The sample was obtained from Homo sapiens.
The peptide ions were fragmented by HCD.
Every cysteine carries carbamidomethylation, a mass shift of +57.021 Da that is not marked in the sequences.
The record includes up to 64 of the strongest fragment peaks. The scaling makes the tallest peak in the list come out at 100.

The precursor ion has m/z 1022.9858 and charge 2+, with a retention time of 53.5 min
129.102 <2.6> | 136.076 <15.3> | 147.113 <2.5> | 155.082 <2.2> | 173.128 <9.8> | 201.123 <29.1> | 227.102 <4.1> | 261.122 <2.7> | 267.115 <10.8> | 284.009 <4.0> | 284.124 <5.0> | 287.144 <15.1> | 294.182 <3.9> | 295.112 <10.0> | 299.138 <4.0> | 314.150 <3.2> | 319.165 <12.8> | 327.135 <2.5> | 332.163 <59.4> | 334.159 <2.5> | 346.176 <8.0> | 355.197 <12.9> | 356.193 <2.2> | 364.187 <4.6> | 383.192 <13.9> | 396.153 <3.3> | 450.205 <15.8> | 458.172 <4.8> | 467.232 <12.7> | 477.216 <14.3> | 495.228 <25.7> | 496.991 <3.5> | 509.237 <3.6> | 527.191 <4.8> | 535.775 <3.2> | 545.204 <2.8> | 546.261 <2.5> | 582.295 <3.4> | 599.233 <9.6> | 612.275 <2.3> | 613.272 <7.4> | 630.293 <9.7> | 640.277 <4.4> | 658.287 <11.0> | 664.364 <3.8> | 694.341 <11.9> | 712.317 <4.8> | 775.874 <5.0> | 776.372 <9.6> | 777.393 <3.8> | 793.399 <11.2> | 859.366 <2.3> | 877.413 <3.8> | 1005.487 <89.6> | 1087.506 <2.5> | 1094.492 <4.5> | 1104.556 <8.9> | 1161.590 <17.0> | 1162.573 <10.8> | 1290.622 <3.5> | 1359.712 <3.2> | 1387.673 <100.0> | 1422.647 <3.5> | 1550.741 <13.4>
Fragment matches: y1 = 147.113, y2 = 294.182, y5 = 664.364, y6 = 793.399, y8 = 1005.487, y9 = 1104.556, y10 = 1161.590, y11 = 1290.622, y12 = 1387.673, y12^2 = 694.341, y13 = 1550.741, y13^2 = 775.874, b2 = 201.123, b3 = 332.163, b4 = 495.228, b5 = 658.287, y1-18 = 129.102, y6-17 = 776.372, b3-18 = 314.150, b4-18 = 477.216, b5-18 = 640.277, a2 = 173.128, a4 = 467.232, a5 = 630.293, internal-PE = 227.102, internal-YP = 261.122, internal-MY-28 = 267.115, internal-PEG = 284.124, internal-MY = 295.112, internal-YY-28 = 299.138, internal-YY = 327.135, internal-PEGV = 383.192, internal-MYY = 458.172, internal-PDEEQ = 599.233, internal-PDEEQL = 712.317, imm Y = 136.076
Putative peptide: SLMYYPEGVPDEEQLFK (0.99)
Modifications: none; Calculated monoisotopic mass: 2043.9499 Da; Mass error: +3.5 ppm; Bond coverage: 12 of 16; From protein: Splicing factor ESS-2 homolog (ESS2, Q96DF8); Residues: 223-239; Protein's organism: Homo sapiens; Neutral mass: 2043.957 Da; Residues whose order the peaks leave open: S1-L2, P10-D11, E13-L15